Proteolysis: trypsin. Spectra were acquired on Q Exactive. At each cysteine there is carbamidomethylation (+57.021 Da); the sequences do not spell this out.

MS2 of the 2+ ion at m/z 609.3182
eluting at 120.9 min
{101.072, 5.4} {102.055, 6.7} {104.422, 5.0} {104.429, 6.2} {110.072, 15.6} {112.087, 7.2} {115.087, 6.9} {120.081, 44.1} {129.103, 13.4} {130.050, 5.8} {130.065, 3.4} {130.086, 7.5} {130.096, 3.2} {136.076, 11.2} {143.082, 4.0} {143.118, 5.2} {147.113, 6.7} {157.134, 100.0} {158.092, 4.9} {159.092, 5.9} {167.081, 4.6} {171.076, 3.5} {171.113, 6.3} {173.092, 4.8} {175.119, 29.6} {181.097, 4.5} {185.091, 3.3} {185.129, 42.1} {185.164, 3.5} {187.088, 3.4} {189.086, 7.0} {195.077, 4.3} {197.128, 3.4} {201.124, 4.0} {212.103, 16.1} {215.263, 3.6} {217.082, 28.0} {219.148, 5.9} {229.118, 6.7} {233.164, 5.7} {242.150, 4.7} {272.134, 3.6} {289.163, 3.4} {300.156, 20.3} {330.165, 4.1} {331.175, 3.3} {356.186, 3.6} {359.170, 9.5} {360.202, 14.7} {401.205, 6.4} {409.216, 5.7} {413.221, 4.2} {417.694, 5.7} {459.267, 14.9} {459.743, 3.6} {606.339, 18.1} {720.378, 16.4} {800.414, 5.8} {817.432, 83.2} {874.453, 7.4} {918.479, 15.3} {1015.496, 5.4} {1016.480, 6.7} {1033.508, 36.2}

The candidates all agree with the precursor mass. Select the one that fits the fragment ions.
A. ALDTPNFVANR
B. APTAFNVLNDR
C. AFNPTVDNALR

Answer: A, ALDTPNFVANR. For the b and y ions, the match counts are 14 for A, 1 for B and 1 for C.

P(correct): 99%
Identified fragments: y1+ (175.119) | y2+ (289.163) | y3+ (360.202) | y4+ (459.267) | y5+ (606.339) | y6+ (720.378) | y7+ (817.432) | y7++ (409.216) | y8+ (918.479) | y8++ (459.743) | y9+ (1033.508) | b2+ (185.129) | b3+ (300.156) | b4+ (401.205) | y1-NH3+ (158.092) | y2-NH3+ (272.134) | y7-NH3+ (800.414) | y9-H2O+ (1015.496) | y9-NH3+ (1016.480) | a2+ (157.134) | int VA-CO (143.118) | int VA (171.113) | int DT-CO (189.086) | int LD-CO (201.124) | int PN (212.103) | int DT (217.082) | int LD (229.118) | int LDT (330.165) | int PNF (359.170) | imm R-NH3 (112.087) | imm F (120.081)